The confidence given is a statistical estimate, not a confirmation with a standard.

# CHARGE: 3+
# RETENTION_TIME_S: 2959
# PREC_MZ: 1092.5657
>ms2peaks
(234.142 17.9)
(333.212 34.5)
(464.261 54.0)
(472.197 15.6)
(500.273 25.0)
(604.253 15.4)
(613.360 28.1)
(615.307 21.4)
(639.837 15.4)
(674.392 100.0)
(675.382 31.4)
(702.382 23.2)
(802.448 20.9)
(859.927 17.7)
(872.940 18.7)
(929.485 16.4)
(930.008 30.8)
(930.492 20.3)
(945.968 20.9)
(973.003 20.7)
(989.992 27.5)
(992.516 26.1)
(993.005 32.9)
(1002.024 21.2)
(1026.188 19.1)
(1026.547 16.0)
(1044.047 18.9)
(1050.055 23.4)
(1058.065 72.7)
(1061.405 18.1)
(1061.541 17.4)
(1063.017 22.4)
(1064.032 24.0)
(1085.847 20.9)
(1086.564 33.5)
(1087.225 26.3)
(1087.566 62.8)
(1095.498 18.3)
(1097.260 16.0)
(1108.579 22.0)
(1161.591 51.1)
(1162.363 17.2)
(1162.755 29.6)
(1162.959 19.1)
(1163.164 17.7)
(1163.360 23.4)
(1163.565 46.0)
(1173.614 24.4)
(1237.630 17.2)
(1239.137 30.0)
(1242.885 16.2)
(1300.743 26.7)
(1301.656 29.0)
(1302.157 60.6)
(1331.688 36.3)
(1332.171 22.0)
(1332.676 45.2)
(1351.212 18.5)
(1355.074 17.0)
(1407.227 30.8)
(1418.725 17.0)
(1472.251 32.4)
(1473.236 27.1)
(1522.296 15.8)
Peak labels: 234.142 -> y2+ +SK; 333.212 -> y3+ +V; 464.261 -> y4+ +M; 674.392 -> y6+ +PL; 802.448 -> y7+ +Q; 1161.591 -> y10+ +TEE; 1331.688 -> y12+ +GI; 1418.725 -> y13+ +S; 1332.171 -> y25++; 500.273 -> b5+; 613.360 -> b6+ +L; 872.940 -> b17++; 929.485 -> b18++ +L; 973.003 -> b19++ +S; 1058.065 -> b21++ +GI; 1108.579 -> b22++ +T; 1237.630 -> b24++ +EE; 1301.656 -> b25++ +Q; 1472.251 -> b28++ +PLM; 1473.236 -> y28-NH3++; 992.516 -> b20-H2O++; 993.005 -> b20-NH3++; 1086.564 -> parent-H2O+++; 1302.157 -> b25++ 13C; 1332.676 -> y25++ 13C
Likeliest peptide: TVLGELGINRVFSN(deam)GADLSGITEEQPLMVSK, possible; or TVLGELGIN(deam)RVFSNGADLSGITEEQPLMVSK, unlikely

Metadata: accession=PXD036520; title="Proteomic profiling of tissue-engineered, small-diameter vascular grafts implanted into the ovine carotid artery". The sample was obtained from Ovis aries. Peptides were generated by digestion with trypsin. MS instrument: timsTOF Pro.